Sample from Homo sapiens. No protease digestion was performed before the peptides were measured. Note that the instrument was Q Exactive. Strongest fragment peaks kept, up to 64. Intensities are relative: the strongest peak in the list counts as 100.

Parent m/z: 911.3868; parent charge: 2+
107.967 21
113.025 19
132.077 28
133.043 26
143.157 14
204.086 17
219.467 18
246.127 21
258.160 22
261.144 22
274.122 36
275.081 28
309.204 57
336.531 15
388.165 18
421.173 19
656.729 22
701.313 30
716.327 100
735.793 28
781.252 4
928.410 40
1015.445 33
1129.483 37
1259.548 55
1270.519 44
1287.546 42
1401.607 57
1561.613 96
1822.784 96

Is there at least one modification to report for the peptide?
Yes, modified as follows: carbamidomethylation on C4 and carbamidomethylation on C13.

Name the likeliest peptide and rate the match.
WVRC(+57.02)NPDSNSANC(+57.02)LE (prob. 99%)

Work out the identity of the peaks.
133.043 -> imm(C(cam)), 246.127 -> int C(+57.02)L-CO, 258.160 -> a2, 261.144 -> y2, 274.122 -> int C(+57.02)L, 275.081 -> int C(+57.02)N, 388.165 -> int NC(+57.02)L, 421.173 -> y3, 701.313 -> b12^2, 716.327 -> b5, 928.410 -> b7, 1015.445 -> b8, 1129.483 -> b9, 1259.548 -> a11, 1270.519 -> b11-NH3, 1287.546 -> b11, 1401.607 -> b12, 1561.613 -> b13

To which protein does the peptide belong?
Serglycin (SRGN, P10124), residues 37 to 51.

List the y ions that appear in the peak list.
y2 and y3.

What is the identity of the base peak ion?
m/z 716.327 represents b5, namely the first 5 residues (WVRCN), charge 1+.